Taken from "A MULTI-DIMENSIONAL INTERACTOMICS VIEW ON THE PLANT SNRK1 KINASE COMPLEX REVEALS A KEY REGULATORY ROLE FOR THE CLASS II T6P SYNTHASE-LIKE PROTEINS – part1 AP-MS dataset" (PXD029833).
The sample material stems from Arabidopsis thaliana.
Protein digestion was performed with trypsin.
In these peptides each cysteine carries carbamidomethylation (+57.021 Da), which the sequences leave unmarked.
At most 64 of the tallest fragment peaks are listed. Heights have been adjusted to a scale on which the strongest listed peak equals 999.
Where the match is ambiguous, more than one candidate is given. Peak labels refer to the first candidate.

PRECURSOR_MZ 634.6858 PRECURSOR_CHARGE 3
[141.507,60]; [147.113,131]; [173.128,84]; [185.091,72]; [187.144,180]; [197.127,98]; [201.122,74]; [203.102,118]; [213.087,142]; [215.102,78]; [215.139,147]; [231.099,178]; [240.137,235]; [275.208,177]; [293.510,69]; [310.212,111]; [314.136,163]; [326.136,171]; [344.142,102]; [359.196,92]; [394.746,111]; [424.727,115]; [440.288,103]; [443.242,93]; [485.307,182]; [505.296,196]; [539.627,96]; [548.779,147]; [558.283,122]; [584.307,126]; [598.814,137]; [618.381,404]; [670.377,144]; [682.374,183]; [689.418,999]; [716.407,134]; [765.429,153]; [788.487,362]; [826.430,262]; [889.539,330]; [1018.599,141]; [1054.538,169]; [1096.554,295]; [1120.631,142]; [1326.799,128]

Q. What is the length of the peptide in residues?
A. 17 residues in total.

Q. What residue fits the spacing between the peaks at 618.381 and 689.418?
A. The gap amounts to 71.037; the matching residue is alanine (A) at residue mass 71.037.

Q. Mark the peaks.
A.
  147.113 y1
  173.128 TV-CO internal
  185.091 TT-H2O internal
  187.144 IT-CO internal
  197.127 IT-H2O internal
  201.122 TV internal
  203.102 TT internal
  213.087 TE-H2O internal
  215.102 b2
  215.139 IT internal
  231.099 TE internal
  275.208 y2
  326.136 b3-H2O
  344.142 b3
  394.746 y7++
  440.288 KPIT internal
  505.296 y4
  548.779 b10-H2O++
  618.381 y5
  682.374 b6
  689.418 y6
  788.487 y7
  889.539 y8
  1096.554 b10-H2O

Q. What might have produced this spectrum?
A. [+42.0106]-ATEKPITTETVALTEKK
Reliability: 99%

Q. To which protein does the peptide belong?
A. F8M12.11 protein (F8M12.11, O81618), residues 2 to 18 (not unique: other genes encoding it, 5).

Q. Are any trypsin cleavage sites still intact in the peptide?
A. Missed sites: 1, after K16.